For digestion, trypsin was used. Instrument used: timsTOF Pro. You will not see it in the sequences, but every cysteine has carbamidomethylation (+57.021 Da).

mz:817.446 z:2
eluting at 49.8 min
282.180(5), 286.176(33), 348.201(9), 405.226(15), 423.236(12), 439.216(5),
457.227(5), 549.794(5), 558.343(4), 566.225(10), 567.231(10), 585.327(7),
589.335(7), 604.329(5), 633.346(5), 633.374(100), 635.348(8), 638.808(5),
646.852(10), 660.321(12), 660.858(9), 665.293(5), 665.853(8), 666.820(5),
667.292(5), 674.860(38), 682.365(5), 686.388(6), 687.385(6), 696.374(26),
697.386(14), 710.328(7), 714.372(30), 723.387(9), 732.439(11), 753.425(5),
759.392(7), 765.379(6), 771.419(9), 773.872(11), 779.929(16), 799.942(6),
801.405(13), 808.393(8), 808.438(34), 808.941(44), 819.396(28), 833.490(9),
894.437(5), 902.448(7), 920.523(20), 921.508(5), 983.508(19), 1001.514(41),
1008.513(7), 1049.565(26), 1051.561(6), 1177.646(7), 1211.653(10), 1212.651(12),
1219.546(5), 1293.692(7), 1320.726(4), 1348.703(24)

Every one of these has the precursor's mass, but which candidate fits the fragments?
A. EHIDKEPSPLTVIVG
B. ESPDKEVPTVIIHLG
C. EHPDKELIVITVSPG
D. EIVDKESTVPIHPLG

EIVDKESTVPIHPLG, labeled D. Matching the b and y ions to the spectrum gives 1 for A, 3 for B, 1 for C and 23 for D.

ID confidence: firm
Assignments: 286.176 -> y3 | 423.236 -> y4 | 633.374 -> y6 | 732.439 -> y7 | 833.490 -> y8 | 920.523 -> y9 | 1049.565 -> y10 | 1177.646 -> y11 | 589.335 -> y11^2 | 646.852 -> y12^2 | 696.374 -> y13^2 | 457.227 -> b4 | 585.327 -> b5 | 714.372 -> b6 | 801.405 -> b7 | 902.448 -> b8 | 1001.514 -> b9 | 549.794 -> b10^2 | 1211.653 -> b11 | 1348.703 -> b12 | 674.860 -> b12^2 | 723.387 -> b13^2 | 779.929 -> b14^2 | 405.226 -> y4-18 | 687.385 -> y13-18^2 | 439.216 -> b4-18 | 983.508 -> b9-18 | 665.853 -> b12-18^2 | 771.419 -> b14-17^2 | 1320.726 -> a12 | 808.438 -> precursor-18^2 | 808.941 -> precursor-17^2 | 348.201 -> internal-PIH | 558.343 -> internal-PIHPL | 1212.651 -> b11 iso1